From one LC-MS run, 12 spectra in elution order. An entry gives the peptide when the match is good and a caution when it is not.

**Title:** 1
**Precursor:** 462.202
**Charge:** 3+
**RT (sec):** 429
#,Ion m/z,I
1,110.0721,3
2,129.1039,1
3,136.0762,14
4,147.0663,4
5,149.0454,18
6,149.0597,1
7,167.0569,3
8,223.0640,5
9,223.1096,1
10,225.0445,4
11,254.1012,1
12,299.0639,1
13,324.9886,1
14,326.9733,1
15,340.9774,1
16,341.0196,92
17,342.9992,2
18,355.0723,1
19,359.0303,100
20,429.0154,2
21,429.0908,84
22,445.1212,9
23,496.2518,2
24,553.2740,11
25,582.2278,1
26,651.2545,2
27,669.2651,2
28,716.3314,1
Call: HDNTGGSYGGTYR, probability 0.90
Elemental formula: C57H81N19O22
Matched intensity: 10%
Matched peaks: 136.0762 (imm. Y) | 553.2740 (y5) | 110.0721 (imm. H) | 651.2545 (b7-H2O) | 669.2651 (b7) | 496.2518 (y4) | 582.2278 (b6) | 716.3314 (y6) | 254.1012 (b5-H2O 2+)

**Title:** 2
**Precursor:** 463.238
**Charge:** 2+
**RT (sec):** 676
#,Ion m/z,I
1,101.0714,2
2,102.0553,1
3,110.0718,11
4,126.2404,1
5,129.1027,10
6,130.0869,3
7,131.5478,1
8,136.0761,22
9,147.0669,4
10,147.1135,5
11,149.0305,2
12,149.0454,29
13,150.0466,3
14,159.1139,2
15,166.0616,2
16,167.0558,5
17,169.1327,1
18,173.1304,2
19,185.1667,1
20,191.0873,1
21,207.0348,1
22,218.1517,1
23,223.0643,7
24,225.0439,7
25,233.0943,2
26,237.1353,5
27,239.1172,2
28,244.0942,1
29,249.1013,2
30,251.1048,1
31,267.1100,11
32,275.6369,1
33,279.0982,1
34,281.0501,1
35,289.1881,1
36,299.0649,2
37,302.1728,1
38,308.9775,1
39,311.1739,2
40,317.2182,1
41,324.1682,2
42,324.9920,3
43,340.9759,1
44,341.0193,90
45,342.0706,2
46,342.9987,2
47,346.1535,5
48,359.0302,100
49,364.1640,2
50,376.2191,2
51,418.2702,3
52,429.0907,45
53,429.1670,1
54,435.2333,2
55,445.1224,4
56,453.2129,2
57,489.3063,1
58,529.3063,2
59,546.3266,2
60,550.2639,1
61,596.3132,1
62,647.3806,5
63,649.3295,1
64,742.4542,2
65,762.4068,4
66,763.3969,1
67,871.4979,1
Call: YDGTLSAAK, probability 0.90
Elemental formula: C40H64N10O15
Matched intensity: 13%
Matched peaks: 136.0761 (imm. Y) | 129.1027 (y1-H2O) | 147.1135 (y1) | 647.3806 (y7) | 762.4068 (y8) | 130.0869 (y1-NH3) | 376.2191 (y4) | 550.2639 (b5) | 251.1048 (a2) | 289.1881 (y3) | 218.1517 (y2) | 279.0982 (b2) | 489.3063 (y5)

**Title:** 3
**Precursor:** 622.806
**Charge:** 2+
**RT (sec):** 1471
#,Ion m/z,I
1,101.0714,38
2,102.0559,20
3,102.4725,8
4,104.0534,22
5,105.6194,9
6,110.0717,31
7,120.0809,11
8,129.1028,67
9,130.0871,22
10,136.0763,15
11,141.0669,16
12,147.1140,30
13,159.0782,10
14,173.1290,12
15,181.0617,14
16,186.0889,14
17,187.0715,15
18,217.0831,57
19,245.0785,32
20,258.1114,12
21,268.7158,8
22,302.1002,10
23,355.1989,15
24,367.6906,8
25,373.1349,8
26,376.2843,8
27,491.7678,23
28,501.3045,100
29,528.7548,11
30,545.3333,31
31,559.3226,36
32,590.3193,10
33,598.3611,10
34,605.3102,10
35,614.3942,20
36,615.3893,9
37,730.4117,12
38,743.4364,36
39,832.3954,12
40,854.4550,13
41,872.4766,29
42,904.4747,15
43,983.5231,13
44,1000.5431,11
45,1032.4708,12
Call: DEQEELPTGVK, probability 0.99
Elemental formula: C52H85N13O22
Matched intensity: 62%
Matched peaks: 501.3045 (y5) | 129.1028 (y1-H2O) | 217.0831 (a2) | 101.0714 (imm. Q) | 743.4364 (y7) | 245.0785 (b2) | 147.1140 (y1) | 872.4766 (y8) | 491.7678 (y9-H2O 2+) | 130.0871 (y1-NH3) | 614.3942 (y6) | 102.0559 (imm. E) | 141.0669 (TG-H2O internal) | 355.1989 (PTGV internal) | 983.5231 (y9-NH3) | 854.4550 (y8-H2O) | 258.1114 (EQ internal) | 1000.5431 (y9) | 159.0782 (TG internal) | 373.1349 (b3)

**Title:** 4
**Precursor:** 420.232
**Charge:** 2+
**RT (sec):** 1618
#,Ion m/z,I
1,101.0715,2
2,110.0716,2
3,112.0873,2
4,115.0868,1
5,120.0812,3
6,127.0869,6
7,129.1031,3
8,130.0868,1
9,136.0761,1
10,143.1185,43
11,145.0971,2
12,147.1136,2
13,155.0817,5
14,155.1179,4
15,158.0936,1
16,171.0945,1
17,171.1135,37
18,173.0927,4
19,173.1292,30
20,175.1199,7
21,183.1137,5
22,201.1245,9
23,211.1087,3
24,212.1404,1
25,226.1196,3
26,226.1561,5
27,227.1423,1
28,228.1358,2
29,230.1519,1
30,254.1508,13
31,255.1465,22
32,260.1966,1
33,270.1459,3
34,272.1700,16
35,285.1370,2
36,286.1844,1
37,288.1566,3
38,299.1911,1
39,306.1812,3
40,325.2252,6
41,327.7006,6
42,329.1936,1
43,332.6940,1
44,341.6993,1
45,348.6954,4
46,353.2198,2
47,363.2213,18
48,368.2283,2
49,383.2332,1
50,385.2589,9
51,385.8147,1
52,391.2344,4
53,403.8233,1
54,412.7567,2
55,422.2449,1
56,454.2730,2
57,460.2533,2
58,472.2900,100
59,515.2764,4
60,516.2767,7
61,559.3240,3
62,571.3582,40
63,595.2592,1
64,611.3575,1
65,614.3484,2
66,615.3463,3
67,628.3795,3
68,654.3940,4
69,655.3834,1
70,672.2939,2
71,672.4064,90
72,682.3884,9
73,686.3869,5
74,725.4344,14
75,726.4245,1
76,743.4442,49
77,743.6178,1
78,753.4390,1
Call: GPAVWGPR, probability 0.90
Elemental formula: C39H58N12O9
Matched intensity: 10%
Matched peaks: 255.1465 (y2-NH3) | 272.1700 (y2) | 175.1199 (y1) | 127.0869 (a2) | 155.0817 (b2) | 515.2764 (y4) | 226.1196 (b3) | 112.0873 (imm. R-NH3) | 614.3484 (y5) | 329.1936 (y3) | 158.0936 (y1-NH3)

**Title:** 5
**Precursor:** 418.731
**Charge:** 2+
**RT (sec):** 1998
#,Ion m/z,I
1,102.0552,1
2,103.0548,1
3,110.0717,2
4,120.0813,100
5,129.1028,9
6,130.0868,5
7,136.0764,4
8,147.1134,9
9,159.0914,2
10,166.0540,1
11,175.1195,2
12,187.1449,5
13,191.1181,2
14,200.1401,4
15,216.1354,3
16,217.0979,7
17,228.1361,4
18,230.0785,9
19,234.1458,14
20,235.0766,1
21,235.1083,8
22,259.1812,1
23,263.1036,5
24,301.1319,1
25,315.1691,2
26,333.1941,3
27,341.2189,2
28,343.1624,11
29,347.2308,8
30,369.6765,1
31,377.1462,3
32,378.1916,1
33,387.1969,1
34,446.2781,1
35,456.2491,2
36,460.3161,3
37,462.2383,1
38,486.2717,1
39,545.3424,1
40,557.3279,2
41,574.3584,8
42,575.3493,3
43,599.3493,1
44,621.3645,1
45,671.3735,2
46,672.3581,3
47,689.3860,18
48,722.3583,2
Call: FDNLLSK, probability 0.99
Elemental formula: C38H61N9O12
Matched intensity: 82%
Matched peaks: 120.0813 (imm. F) | 689.3860 (y6) | 234.1458 (y2) | 343.1624 (DNL internal) | 129.1028 (y1-H2O) | 230.0785 (DN internal) | 147.1134 (y1) | 347.2308 (y3) | 235.1083 (a2) | 574.3584 (y5) | 263.1036 (b2) | 130.0868 (y1-NH3) | 200.1401 (NL-CO internal) | 228.1361 (NL internal) | 377.1462 (b3) | 216.1354 (y2-H2O) | 672.3581 (y6-NH3) | 460.3161 (y4) | 557.3279 (y5-NH3) | 341.2189 (NLL internal) | 671.3735 (y6-H2O) | 456.2491 (DNLL internal)

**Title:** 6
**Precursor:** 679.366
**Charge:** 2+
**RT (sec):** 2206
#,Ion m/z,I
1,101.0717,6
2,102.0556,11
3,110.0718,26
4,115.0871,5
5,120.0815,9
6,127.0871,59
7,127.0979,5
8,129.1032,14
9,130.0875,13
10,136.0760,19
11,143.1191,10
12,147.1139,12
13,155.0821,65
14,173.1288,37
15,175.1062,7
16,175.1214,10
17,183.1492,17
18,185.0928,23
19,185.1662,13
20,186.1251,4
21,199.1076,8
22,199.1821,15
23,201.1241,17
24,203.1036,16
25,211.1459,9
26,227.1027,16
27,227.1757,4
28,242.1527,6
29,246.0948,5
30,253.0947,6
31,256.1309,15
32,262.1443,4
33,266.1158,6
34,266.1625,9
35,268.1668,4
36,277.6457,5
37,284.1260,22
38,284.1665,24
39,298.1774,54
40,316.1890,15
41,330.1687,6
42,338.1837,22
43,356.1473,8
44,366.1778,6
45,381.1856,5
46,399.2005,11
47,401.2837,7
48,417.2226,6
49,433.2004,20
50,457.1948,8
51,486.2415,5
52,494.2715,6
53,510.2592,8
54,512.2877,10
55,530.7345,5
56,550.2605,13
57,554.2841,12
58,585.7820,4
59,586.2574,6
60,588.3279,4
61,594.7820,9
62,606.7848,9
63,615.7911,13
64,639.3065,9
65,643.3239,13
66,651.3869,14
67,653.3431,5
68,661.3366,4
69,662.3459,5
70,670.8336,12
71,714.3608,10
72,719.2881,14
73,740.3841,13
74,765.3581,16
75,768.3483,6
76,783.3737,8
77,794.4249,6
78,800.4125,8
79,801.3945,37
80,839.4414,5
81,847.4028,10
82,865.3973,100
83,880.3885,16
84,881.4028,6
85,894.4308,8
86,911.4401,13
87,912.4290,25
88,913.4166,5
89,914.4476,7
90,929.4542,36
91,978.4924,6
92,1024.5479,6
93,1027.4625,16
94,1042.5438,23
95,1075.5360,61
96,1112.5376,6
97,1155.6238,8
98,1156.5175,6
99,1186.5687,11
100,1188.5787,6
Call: TTLIQSAMIDHK, probability 0.99
Elemental formula: C58H100N16O19S
Matched intensity: 31%
Matched peaks: 298.1774 (b3-H2O) | 801.3945 (y7) | 929.4542 (y8) | 110.0718 (imm. H) | 912.4290 (y8-NH3) | 284.1665 (y2) | 1042.5438 (y9) | 185.0928 (b2-H2O) | 203.1036 (b2) | 316.1890 (b3) | 129.1032 (y1-H2O) | 911.4401 (y8-H2O) | 130.0875 (y1-NH3) | 643.3239 (y5) | 147.1139 (y1) | 399.2005 (y3) | 512.2877 (y4) | 714.3608 (y6) | 266.1625 (y2-H2O) | 1155.6238 (y10) | 783.3737 (y7-H2O) | 175.1062 (a2) | 494.2715 (y4-H2O) | 101.0717 (imm. Q) | 366.1778 (IDH internal) | 381.1856 (y3-H2O)
Likely co-fragmented peptide: GPEPLPEETFDK (2+), giving 155.0821 (b2) | 284.1260 (b3) | 510.2592 (y4) | 768.3483 (y6) | 865.3973 (y7) | 1075.5360 (y9)

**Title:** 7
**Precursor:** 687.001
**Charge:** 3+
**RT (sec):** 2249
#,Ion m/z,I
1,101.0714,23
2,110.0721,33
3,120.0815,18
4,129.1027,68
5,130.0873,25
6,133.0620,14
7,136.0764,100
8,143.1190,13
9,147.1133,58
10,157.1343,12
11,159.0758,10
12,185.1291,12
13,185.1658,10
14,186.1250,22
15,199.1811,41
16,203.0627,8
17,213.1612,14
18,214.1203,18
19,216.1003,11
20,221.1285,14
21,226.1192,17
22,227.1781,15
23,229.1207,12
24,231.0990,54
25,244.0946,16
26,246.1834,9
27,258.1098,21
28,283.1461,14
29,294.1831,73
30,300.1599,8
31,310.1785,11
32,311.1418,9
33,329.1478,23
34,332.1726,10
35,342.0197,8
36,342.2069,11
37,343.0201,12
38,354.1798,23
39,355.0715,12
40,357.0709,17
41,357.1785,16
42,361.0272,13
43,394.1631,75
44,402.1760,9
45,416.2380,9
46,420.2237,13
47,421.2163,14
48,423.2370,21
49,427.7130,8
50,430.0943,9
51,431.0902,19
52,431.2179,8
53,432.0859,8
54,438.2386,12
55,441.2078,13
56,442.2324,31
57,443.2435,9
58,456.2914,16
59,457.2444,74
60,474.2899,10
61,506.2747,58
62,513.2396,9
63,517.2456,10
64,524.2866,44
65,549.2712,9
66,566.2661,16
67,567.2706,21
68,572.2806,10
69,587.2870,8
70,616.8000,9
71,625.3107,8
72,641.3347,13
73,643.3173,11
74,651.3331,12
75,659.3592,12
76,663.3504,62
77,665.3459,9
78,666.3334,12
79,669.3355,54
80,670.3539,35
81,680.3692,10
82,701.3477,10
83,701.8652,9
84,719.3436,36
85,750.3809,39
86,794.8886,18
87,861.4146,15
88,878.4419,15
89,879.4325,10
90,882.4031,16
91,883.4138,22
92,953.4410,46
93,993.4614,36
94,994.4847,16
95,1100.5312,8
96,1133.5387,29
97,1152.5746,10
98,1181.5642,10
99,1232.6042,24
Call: SDGKPSFYALDQSPQQYK, probability 0.99
Elemental formula: C92H135N23O31
Matched intensity: 35%
Matched peaks: 136.0764 (imm. Y) | 129.1027 (y1-H2O) | 663.3504 (y5) | 147.1133 (y1) | 953.4410 (b9) | 750.3809 (y6) | 993.4614 (y8) | 719.3436 (b7) | 130.0873 (y1-NH3) | 101.0714 (imm. Q) | 354.1798 (PQQ internal) | 120.0815 (imm. F) | 882.4031 (b8) | 566.2661 (PSFYA internal) | 357.1785 (LDQ internal) | 861.4146 (y7-NH3) | 878.4419 (y7) | 421.2163 (y3-NH3) | 441.2078 (QSPQ internal) | 420.2237 (y3-H2O) | 438.2386 (y3) | 310.1785 (y2) | 332.1726 (y5 2+) | 1181.5642 (b11) | 517.2456 (PQQY internal) | 549.2712 (y4-NH3) | 203.0627 (b2)

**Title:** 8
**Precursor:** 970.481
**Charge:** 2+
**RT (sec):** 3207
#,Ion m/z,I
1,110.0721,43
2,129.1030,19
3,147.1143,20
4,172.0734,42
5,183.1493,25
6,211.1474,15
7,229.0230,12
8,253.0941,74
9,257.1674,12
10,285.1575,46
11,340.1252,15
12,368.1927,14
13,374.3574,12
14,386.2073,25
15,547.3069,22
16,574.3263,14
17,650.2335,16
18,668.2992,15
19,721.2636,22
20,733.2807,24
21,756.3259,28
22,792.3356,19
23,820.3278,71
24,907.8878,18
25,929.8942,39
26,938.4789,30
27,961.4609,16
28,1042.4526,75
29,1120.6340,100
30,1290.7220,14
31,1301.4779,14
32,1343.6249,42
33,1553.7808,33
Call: HDSYM[Oxidation]AVPYTVITEGIK, probability 0.90
Elemental formula: C87H134N20O28S
Matched intensity: 50%
Matched peaks: 1120.6340 (y10) | 253.0941 (b2) | 820.3278 (b7) | 110.0721 (imm. H) | 938.4789 (parent-CH4SO 2+) | 547.3069 (y5) | 721.2636 (b6) | 147.1143 (y1) | 129.1030 (y1-H2O) | 792.3356 (a7) | 650.2335 (b5) | 961.4609 (parent-H2O 2+) | 340.1252 (b3) | 1290.7220 (y12) | 574.3263 (PYTVI internal)

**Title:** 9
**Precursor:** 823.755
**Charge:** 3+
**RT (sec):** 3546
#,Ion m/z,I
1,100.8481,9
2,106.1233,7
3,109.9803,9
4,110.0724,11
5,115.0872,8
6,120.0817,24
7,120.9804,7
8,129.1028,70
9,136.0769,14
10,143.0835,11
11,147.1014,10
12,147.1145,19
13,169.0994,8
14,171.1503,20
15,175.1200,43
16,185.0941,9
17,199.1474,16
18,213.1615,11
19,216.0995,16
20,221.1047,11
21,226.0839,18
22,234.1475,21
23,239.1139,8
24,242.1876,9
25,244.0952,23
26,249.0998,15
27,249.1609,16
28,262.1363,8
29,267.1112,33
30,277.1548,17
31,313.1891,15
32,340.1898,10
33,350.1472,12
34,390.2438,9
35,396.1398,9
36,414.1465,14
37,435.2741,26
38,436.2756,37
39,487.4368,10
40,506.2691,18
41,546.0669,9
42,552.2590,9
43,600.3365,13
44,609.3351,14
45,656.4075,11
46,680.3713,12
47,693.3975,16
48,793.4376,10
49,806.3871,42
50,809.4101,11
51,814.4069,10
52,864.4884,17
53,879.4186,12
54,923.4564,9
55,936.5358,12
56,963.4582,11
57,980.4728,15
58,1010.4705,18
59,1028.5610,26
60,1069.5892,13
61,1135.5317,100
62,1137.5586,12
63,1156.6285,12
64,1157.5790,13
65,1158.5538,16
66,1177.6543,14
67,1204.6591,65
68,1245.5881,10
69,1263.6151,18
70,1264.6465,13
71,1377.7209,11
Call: EHM[Oxidation]PIEINLLKPDDDELYLR, probability 0.90
Elemental formula: C109H173N27O36S
Matched intensity: 28%
Matched peaks: 1135.5317 (y9) | 175.1200 (y1) | 267.1112 (b2) | 1028.5610 (y17 2+) | 1263.6151 (y10) | 693.3975 (y5) | 249.0998 (b2-H2O) | 136.0769 (imm. Y) | 414.1465 (b3) | 350.1472 (b3-CH4SO) | 110.0724 (imm. H) | 340.1898 (PIE internal) | 396.1398 (b3-H2O) | 923.4564 (y7) | 390.2438 (LYL internal) | 239.1139 (a2)

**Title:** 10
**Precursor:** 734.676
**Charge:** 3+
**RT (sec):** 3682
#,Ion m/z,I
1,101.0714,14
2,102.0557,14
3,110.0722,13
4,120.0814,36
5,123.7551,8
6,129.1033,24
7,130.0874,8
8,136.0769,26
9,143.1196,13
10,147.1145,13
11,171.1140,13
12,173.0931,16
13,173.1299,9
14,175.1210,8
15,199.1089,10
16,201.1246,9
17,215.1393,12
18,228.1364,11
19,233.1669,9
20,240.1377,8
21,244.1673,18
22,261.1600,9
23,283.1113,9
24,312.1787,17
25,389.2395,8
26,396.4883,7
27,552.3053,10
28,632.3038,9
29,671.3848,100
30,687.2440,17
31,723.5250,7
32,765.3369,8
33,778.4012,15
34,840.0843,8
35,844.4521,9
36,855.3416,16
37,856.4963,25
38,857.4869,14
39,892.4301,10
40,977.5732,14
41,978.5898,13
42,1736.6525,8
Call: M[Oxidation]YNFDPAVENINPEYLEK, probability 0.90
Elemental formula: C99H144N22O33S
Matched intensity: 33%
Matched peaks: 120.0814 (imm. F) | 136.0769 (imm. Y) | 129.1033 (y1-H2O) | 687.2440 (b5) | 855.3416 (b7) | 778.4012 (y6) | 102.0557 (imm. E) | 147.1145 (y1) | 892.4301 (y7) | 552.3053 (y4) | 283.1113 (a2) | 389.2395 (y3) | 130.0874 (y1-NH3)

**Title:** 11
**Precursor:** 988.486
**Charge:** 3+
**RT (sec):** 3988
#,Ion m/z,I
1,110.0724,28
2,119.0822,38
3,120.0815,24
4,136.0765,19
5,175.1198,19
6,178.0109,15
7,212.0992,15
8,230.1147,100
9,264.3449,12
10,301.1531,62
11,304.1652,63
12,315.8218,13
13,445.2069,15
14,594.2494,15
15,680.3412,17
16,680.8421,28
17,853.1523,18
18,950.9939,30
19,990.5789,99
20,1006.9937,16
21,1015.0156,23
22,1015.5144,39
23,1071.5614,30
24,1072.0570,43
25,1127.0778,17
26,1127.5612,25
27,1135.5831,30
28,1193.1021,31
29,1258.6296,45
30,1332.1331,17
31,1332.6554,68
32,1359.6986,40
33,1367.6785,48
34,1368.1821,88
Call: TQAFMDQLQEENNIRPIFIAANDER, probability 0.90
Elemental formula: C127H199N37O43S
Matched intensity: 58%
Matched peaks: 230.1147 (b2) | 1368.1821 (y23 2+ M+1) | 304.1652 (y2) | 301.1531 (b3) | 1367.6785 (y23 2+) | 1258.6296 (y21 2+) | 1072.0570 (y18 2+ M+1) | 1015.5144 (y17 2+ M+1) | 1193.1021 (y20 2+) | 950.9939 (y16 2+) | 1135.5831 (y19 2+) | 1071.5614 (y18 2+) | 120.0815 (imm. F) | 1015.0156 (y17 2+) | 175.1198 (y1) | 1127.0778 (y19-NH3 2+)

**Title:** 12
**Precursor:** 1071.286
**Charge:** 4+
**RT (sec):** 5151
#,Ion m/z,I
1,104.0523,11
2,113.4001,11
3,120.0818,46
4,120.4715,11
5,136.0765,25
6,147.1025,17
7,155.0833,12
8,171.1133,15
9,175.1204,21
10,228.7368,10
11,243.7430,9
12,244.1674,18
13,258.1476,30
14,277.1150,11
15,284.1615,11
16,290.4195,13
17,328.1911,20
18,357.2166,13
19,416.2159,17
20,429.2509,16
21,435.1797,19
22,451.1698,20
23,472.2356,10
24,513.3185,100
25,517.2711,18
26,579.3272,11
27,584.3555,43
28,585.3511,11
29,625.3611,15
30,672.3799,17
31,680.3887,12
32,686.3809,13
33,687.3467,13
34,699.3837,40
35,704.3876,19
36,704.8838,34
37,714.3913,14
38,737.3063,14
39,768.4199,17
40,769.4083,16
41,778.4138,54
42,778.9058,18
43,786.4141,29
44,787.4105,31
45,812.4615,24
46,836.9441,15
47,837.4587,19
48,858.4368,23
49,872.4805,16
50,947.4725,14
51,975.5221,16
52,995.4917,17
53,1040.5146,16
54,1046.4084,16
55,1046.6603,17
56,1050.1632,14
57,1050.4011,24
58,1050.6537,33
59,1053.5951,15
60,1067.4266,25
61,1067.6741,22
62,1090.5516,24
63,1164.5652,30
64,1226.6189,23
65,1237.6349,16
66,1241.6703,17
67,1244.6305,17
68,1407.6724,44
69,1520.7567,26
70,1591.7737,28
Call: TNHLITVESTFPSFGVGAEIVAQVMESEAFDYLDAPIQR, probability 0.60
Matched peaks: 513.3185 (y4) | 120.0818 (imm. F) | 584.3555 (y5) | 699.3837 (y6) | 136.0765 (imm. Y) | 1090.5516 (y9) | 812.4615 (y7) | 1226.6189 (b11-NH3) | 175.1204 (y1) | 778.9058 (b14-H2O 2+) | 1237.6349 (y10) | 975.5221 (y8) | 680.3887 (b6) | 579.3272 (b5) | 104.0523 (imm. M) | 284.1615 (y5-NH3 2+)

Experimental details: Sample organism: Saccharomyces cerevisiae. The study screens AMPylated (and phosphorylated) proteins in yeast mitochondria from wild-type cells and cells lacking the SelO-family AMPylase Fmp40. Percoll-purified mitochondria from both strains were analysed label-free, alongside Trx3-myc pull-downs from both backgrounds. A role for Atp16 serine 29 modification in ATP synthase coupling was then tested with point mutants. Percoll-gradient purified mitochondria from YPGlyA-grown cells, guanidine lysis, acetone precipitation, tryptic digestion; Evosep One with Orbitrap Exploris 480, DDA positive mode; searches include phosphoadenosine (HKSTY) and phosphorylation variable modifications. Sample details: material: mitochondria; genotype: fmp40 deletion; method: Orbitrap Exploris 480, DDA positive mode. Proteolytic enzyme: trypsin. MS/MS fragmentation: HCD.